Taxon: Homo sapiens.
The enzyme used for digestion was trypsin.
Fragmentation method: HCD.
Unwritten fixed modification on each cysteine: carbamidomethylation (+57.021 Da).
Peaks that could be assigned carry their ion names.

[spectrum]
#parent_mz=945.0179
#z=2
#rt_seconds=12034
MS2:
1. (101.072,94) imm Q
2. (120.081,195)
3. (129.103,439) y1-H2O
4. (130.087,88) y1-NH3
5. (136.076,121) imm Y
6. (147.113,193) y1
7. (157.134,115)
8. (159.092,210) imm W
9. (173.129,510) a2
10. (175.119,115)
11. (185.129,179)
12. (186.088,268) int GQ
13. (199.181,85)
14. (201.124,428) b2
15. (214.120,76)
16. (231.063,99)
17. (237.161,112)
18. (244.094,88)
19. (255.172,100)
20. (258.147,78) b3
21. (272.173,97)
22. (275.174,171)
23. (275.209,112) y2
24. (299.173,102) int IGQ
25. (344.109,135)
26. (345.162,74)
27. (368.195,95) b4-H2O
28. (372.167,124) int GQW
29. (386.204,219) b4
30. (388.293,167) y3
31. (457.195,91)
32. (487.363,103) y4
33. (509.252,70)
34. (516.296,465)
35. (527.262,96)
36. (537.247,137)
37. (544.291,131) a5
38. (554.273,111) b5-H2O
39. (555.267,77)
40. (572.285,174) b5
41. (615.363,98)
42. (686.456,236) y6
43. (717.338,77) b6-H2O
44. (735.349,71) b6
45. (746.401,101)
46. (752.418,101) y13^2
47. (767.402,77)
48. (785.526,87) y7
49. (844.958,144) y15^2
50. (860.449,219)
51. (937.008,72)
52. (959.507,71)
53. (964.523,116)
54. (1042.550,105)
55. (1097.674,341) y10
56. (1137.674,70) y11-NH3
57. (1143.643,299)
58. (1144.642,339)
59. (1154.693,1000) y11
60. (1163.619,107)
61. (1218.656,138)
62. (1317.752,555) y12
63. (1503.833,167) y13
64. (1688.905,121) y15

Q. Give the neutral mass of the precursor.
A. The calculation (m/z − 1.00728) × 2 returns 1888.021 Da.

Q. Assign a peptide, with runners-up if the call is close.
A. {"SIGQWYGPNTVAQVLKK": 0.99}

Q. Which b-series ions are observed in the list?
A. b2, b3, b4, b5 and b6.

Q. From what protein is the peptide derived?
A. Cysteine protease ATG4B (ATG4B, Q9Y4P1), residues 138 to 154.

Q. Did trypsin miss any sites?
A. Count: 1. Location: after K16.